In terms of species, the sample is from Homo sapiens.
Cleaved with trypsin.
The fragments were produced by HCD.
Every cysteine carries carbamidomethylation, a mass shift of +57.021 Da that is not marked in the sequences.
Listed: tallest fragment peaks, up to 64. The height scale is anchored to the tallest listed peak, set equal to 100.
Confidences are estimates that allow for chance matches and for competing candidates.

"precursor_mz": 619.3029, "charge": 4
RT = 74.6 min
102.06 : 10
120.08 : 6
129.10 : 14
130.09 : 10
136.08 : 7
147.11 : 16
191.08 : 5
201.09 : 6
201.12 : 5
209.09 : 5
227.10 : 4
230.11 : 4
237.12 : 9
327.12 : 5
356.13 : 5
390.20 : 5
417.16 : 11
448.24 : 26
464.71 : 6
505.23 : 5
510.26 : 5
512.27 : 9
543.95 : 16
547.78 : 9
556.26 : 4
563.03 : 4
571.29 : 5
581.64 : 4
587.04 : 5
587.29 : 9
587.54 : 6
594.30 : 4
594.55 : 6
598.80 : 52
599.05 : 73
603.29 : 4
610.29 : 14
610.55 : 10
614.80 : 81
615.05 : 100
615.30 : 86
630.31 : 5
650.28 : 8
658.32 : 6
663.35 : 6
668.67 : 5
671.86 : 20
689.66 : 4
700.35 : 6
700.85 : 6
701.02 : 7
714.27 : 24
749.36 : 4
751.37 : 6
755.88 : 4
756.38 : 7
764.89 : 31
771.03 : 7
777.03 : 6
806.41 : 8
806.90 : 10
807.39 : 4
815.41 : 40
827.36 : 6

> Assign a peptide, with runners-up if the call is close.
EPM(ox)KDDITGEPLIRRSDDNEK, probability 0.99

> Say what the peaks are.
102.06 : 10 a1
120.08 : 6 unknown
129.10 : 14 y1-H2O
130.09 : 10 y1-NH3
136.08 : 7 unknown
147.11 : 16 y1
191.08 : 5 unknown
201.09 : 6 unknown
201.12 : 5 unknown
209.09 : 5 b2-H2O
227.10 : 4 b2
230.11 : 4 unknown
237.12 : 9 unknown
327.12 : 5 unknown
356.13 : 5 b3-H2O
390.20 : 5 y3
417.16 : 11 unknown
448.24 : 26 y11+++
464.71 : 6 b8-H2O++
505.23 : 5 y4
510.26 : 5 y13+++
512.27 : 9 unknown
543.95 : 16 y14+++
547.78 : 9 unknown
556.26 : 4 unknown
563.03 : 4 unknown
571.29 : 5 unknown
581.64 : 4 y15+++
587.04 : 5 y20++++
587.29 : 9 y20++++ isotope
587.54 : 6 y20++++ 2nd isotope
594.30 : 4 unknown
594.55 : 6 unknown
598.80 : 52 unknown
599.05 : 73 unknown
603.29 : 4 unknown
610.29 : 14 unknown
610.55 : 10 unknown
614.80 : 81 precursor-H2O++++
615.05 : 100 precursor-NH3++++
615.30 : 86 precursor-NH3++++ isotope
630.31 : 5 unknown
650.28 : 8 unknown
658.32 : 6 y17+++
663.35 : 6 y11-NH3++
668.67 : 5 unknown
671.86 : 20 y11++
689.66 : 4 unknown
700.35 : 6 unknown
700.85 : 6 unknown
701.02 : 7 y18+++
714.27 : 24 b6-H2O
749.36 : 4 unknown
751.37 : 6 unknown
755.88 : 4 y13-H2O++
756.38 : 7 y13-NH3++
764.89 : 31 y13++
771.03 : 7 unknown
777.03 : 6 unknown
806.41 : 8 b14++
806.90 : 10 y14-NH3++
807.39 : 4 unknown
815.41 : 40 y14++
827.36 : 6 b7-H2O